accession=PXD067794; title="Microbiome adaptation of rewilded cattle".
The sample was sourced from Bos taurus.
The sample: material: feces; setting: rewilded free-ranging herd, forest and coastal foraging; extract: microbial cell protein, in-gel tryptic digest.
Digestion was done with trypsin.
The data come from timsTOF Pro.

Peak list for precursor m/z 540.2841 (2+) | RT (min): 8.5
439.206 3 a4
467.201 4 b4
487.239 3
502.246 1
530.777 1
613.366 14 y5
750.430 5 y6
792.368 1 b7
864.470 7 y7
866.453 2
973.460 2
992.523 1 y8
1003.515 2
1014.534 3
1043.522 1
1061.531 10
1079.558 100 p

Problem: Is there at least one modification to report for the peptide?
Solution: No modification to report.

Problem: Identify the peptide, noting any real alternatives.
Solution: SQNHPEVLR, probability 99%

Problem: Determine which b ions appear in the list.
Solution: b4 and b7.